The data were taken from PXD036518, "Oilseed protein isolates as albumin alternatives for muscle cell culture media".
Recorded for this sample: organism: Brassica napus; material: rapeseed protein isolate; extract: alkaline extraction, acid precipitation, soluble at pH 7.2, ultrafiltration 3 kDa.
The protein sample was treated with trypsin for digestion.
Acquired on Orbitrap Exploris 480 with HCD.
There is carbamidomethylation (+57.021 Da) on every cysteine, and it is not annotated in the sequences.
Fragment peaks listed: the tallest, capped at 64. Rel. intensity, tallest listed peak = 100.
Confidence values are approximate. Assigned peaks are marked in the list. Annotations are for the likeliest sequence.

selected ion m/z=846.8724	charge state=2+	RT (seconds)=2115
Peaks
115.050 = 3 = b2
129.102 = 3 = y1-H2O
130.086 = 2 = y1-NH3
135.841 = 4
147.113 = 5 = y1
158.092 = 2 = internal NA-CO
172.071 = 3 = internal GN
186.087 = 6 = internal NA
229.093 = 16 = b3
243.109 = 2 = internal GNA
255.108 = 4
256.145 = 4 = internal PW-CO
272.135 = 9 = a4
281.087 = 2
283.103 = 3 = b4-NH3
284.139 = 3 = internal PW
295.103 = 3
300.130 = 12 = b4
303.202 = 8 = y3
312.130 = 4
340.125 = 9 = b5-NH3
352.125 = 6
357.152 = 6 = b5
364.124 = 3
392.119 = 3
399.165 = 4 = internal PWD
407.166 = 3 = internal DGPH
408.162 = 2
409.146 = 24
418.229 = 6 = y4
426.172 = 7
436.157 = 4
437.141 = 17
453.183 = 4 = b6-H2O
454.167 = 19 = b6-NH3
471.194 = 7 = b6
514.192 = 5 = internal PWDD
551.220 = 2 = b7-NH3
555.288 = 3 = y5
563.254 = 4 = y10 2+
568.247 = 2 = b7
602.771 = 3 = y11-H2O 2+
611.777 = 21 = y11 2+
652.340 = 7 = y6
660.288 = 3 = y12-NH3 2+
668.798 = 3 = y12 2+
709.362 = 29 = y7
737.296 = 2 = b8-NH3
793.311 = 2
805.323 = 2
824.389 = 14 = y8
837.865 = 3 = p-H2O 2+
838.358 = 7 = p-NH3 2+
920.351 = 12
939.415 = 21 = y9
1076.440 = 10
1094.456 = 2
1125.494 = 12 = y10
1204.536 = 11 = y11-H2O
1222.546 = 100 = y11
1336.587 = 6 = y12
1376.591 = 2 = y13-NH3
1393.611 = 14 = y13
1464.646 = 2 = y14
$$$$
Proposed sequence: GGNAGNPWDDGPHDGVK [0.99]
PTMs: none | Theoretical neutral mass: 1691.7288 Da | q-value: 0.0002 | Observed mass: 1691.730 Da | Residues the ladder does not order: G15-V16